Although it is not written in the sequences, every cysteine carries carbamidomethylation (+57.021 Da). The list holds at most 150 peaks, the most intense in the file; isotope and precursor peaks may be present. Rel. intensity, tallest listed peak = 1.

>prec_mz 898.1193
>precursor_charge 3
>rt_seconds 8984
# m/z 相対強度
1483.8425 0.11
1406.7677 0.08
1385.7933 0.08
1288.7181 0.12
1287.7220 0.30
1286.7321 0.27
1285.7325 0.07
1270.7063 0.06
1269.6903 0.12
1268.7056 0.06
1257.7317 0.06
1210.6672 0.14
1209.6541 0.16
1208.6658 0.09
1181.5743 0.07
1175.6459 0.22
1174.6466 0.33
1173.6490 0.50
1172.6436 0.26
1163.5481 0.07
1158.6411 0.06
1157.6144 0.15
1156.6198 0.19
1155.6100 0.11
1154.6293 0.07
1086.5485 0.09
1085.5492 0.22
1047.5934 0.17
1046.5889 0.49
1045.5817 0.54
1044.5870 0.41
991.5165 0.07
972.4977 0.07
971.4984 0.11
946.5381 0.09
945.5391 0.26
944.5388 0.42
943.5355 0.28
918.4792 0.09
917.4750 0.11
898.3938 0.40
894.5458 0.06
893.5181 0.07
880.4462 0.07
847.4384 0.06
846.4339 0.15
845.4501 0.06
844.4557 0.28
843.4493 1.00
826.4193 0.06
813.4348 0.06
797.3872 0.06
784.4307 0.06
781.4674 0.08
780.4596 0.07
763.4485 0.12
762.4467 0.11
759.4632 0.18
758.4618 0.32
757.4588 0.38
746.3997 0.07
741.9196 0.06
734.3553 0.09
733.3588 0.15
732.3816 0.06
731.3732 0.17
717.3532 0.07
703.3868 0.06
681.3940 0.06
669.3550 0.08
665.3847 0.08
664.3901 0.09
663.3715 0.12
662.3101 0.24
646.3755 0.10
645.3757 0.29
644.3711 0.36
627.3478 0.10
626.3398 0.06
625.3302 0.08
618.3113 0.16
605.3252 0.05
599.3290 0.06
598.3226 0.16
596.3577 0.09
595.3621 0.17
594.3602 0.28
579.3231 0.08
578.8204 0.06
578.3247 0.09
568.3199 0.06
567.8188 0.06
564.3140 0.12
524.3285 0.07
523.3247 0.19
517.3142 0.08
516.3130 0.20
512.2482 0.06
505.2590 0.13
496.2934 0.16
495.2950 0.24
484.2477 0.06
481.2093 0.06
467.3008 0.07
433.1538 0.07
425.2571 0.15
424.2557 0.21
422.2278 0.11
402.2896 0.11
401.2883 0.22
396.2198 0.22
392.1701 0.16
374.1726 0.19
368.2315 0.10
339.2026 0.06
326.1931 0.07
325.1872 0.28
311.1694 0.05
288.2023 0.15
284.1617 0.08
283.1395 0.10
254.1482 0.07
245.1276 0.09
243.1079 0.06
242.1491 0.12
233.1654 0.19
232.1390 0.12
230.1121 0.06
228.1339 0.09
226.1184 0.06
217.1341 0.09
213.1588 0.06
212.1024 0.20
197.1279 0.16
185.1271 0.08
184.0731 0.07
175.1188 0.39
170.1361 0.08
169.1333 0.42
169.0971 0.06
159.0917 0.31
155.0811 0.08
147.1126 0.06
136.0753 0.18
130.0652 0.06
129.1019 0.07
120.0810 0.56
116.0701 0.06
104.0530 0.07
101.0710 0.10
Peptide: FLPFEMLLMWDALNQPQLLCGR (90%)
Modifications: only the fixed ones | Precursor error: -0.5 ppm | Share of listed intensity explained: 21% | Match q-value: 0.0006 | Organism: Mus musculus | Precursor neutral mass: 2691.336 Da
Fragment ions: 175.1188 -> y1; 232.1390 -> y2; 392.1701 -> y3; 505.2590 -> y4; 746.3997 -> y6; 843.4493 -> y7; 422.2278 -> y7++; 971.4984 -> y8; 1085.5492 -> y9; 1269.6903 -> y11; 991.5165 -> b8; 826.4193 -> y7-NH3; 233.1654 -> a2; 339.2026 -> internal-PQL; 374.1726 -> internal-PFE; 433.1538 -> internal-MWD; 731.3732 -> internal-PFEMLL; 101.0710 -> Imm-Q; 104.0530 -> Imm-M; 120.0810 -> Imm-F; 159.0917 -> Imm-W; 732.3816 -> internal-PFEMLL isotope; 844.4557 -> y7 isotope; 972.4977 -> y8 isotope; 1086.5485 -> y9 isotope

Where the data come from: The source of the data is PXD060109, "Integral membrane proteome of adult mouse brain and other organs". Source species: Mus musculus. Sample conditions: genotype: wild type; material: intestine; extract: integral membrane fraction (carbonate-extracted); time: adult. The proteins were cleaved with trypsin.